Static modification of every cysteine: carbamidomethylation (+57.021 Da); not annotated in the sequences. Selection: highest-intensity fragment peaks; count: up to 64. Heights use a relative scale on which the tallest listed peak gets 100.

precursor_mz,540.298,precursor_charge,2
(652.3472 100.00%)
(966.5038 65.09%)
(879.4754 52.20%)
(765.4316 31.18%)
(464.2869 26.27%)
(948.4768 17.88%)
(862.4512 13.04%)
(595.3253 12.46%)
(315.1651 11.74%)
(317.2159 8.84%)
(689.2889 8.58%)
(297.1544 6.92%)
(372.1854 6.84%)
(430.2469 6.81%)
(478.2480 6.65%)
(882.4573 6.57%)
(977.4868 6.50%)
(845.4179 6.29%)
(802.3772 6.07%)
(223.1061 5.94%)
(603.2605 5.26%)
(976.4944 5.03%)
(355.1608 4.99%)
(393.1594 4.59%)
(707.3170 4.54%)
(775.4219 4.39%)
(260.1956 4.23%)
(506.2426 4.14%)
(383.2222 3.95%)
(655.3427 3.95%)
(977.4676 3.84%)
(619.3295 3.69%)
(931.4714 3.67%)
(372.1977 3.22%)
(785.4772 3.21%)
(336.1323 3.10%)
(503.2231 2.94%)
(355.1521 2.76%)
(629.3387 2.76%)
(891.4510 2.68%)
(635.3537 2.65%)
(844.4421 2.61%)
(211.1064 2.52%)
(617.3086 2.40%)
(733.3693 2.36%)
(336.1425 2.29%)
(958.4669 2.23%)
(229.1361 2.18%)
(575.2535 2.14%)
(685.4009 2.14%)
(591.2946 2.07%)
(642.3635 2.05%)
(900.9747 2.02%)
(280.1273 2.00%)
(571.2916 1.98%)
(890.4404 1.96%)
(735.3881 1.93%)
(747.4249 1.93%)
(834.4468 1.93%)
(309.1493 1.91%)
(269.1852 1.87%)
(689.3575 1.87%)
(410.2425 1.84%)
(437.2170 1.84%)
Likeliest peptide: ISNLGMFGIK
Probability: 0.99
Modified residues: none | Chemical formula: C49H82N12O13S | Calculated mass: 1078.5845 Da | Explained intensity: 65% | Bond coverage: 8 of 9 | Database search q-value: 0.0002 | From protein: Acetyltransferase component of pyruvate dehydrogenase complex (CCNA_01803, A0A0H3C893) | Organism: Caulobacter vibrioides | Peptide ends: one end was not made by the enzyme | Stretches of unproven order: I9-K10
Peak identities: 652.3472 (y6); 966.5038 (y9); 879.4754 (y8); 765.4316 (y7); 464.2869 (y4); 862.4512 (y8-NH3); 595.3253 (y5); 315.1651 (b3); 317.2159 (y3); 297.1544 (b3-H2O); 372.1854 (internal-SNLG); 393.1594 (internal-GMFG); 260.1956 (y2); 383.2222 (y7²⁺); 410.2425 (b4-H2O)

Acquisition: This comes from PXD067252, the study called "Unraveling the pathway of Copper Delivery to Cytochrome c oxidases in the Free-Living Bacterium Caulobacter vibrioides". The sample derives from Caulobacter vibrioides NA1000. Cleaved with trypsin. The instrument used was timsTOF Pro.